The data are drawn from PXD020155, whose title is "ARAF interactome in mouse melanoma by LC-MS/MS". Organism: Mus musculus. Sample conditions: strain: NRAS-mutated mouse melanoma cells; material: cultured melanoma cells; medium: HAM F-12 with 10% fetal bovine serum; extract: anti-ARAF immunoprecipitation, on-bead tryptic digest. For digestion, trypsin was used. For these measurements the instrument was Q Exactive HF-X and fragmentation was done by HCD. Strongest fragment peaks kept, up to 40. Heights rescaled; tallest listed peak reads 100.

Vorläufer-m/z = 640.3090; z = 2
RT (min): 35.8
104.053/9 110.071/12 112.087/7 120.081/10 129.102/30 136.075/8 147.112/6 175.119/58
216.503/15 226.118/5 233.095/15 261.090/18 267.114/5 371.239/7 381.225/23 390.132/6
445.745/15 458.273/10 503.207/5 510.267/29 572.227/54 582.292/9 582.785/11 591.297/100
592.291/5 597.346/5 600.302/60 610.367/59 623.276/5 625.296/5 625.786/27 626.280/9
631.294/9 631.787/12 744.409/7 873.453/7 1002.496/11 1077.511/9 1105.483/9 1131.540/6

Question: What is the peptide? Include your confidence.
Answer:
1. MEEEFRSPVR (0.99)

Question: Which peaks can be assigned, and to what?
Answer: 175.119 = y1+ | 371.239 = y3+ | 458.273 = y4+ | 381.225 = y6++ | 445.745 = y7++ | 510.267 = y8++ | 261.090 = b2+ | 390.132 = b3+ | 597.346 = y5-NH3+ | 744.409 = y6-NH3+ | 873.453 = y7-NH3+ | 1002.496 = y8-NH3+ | 1131.540 = y9-NH3+ | 233.095 = a2+ | 104.053 = M immonium | 112.087 = R-NH3 immonium | 120.081 = F immonium